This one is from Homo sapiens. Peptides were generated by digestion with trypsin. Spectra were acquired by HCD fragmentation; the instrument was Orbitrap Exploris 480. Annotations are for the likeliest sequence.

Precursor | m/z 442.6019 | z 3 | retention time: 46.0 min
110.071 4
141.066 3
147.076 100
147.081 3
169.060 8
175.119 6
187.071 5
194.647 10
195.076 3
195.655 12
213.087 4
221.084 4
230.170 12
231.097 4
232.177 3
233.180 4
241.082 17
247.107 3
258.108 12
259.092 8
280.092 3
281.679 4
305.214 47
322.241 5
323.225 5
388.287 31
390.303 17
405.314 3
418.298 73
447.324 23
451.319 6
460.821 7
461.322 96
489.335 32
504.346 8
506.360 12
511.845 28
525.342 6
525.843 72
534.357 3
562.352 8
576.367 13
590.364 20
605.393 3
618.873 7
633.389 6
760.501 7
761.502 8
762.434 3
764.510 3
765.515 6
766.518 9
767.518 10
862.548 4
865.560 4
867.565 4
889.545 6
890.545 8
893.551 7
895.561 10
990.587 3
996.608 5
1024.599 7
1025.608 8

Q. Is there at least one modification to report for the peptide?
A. Yes, modified as follows: a TMTpro tag on the N-terminus and a TMTpro tag on K3.

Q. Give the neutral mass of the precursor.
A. (m/z − 1.00728) × 3 = 1324.784 Da.

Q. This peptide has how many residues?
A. Peptide length = 7 residues.

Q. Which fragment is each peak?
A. y(2) 147.076, b(1) 418.298, b(2) 489.335, b(3)^2 461.322, b(4)^2 525.843, b(5)^2 590.364, b(6)^2 618.873, y(3)-H2O 258.108, a(1) 390.303, internal EG-H2O 169.060, internal EG 187.071, internal EE-CO 231.097, internal EE-H2O 241.082, internal EE 259.092, internal AK(tmtpro) 504.346, internal K(tmtpro)E-CO 534.357, internal K(tmtpro)E 562.352, internal AK(tmtpro)E 633.389, internal AK(tmtpro)EE 762.434, tag ion 305.214

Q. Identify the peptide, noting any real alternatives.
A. {"(tmtpro)-IAK(tmtpro)EEGA": "98%"}

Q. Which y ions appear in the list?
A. y2.

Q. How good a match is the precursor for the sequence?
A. Using the theoretical m/z of 442.6022, one obtains an error of -0.7 ppm.